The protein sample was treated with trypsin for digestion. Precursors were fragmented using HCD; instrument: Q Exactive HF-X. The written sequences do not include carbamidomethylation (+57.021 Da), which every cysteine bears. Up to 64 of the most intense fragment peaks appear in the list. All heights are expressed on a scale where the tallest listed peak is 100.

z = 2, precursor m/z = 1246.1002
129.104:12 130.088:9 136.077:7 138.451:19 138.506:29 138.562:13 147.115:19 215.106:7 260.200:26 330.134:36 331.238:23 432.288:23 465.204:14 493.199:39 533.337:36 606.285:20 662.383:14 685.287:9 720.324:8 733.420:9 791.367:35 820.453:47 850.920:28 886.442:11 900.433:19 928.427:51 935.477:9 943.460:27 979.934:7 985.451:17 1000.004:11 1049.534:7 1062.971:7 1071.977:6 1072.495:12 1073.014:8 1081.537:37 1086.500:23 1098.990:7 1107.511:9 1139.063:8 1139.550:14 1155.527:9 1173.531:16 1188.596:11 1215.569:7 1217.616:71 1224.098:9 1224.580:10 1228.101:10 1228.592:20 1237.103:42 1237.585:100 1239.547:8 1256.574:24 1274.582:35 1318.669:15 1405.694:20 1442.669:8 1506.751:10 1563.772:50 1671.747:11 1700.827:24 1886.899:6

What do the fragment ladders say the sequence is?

The neutral mass of the precursor (m/z 1246.1002, 2+) is 2490.186 Da.

From a start of water plus a proton (19.018), the y ions read from the C-terminal end:
y1 147.115: +128.097 = K
y2 260.200: +113.085 = L/I
y3 331.238: +71.038 = A
y4 432.288: +101.050 = T
y5 533.337: +101.049 = T
y6 662.383: +129.046 = E
y7 733.420: +71.037 = A
y8 820.453: +87.033 = S
y9 935.477: +115.024 = D
y10 1049.534: +114.057 = N
y12 1217.616: +168.082 = a gap, perhaps A + P
y13 1318.669: +101.053 = T
y14 1405.694: +87.025 = S
y15 1506.751: +101.057 = T
y16 1563.772: +57.021 = G
y17 1700.827: +137.055 = H
Spacing between the final y ion and MH+: 790.37 = a gap, not read here

We read the b series from the N-terminus, starting from a proton (1.007):
b2 215.106: +214.099 = a gap, perhaps D + V
b3 330.134: +115.028 = D
b4 493.199: +163.065 = Y
b5 606.285: +113.086 = L/I
b6 720.324: +114.039 = N
b7 791.367: +71.043 = A
b8 928.427: +137.060 = H
b9 985.451: +57.024 = G
b10 1086.500: +101.049 = T
b11 1173.531: +87.031 = S
b12 1274.582: +101.051 = T
b14 1442.669: +168.087 = a gap, perhaps A + P
b16 1671.747: +229.078 = a gap, perhaps D + N

Putting the steps together: <gap 214.099>DYLNAHGTST<gap 168.087>NDSAETTALK. This is not a full sequence. L = Leu or Ile.

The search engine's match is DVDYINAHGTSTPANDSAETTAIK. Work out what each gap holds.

- DV: calculated 214.095, observed 214.099
- PA: calculated 168.090, observed 168.087
Whole peptide: calculated 2490.151 Da, measured 2490.186.

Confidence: confident
Fragment matches: y1 = 147.115; y2 = 260.200; y3 = 331.238; y4 = 432.288; y5 = 533.337; y6 = 662.383; y7 = 733.420; y8 = 820.453; y9 = 935.477; y10 = 1049.534; y12 = 1217.616; y13 = 1318.669; y14 = 1405.694; y15 = 1506.751; y16 = 1563.772; y17 = 1700.827; y17 2+ = 850.920; y18 2+ = 886.442; y19 2+ = 943.460; y20 2+ = 1000.004; y21 2+ = 1081.537; y23 2+ = 1188.596; b2 = 215.106; b3 = 330.134; b4 = 493.199; b5 = 606.285; b6 = 720.324; b7 = 791.367; b8 = 928.427; b9 = 985.451; b10 = 1086.500; b11 = 1173.531; b12 = 1274.582; b14 = 1442.669; b16 = 1671.747; b19 2+ = 979.934; y1-H2O = 129.104; y1-NH3 = 130.088; y21-NH3 2+ = 1073.014; b11-H2O = 1155.527; b12-H2O = 1256.574; b21-H2O 2+ = 1071.977; a4 = 465.204; a8 = 900.433; p-H2O 2+ = 1237.103; p-NH3 2+ = 1237.585; Y immonium = 136.077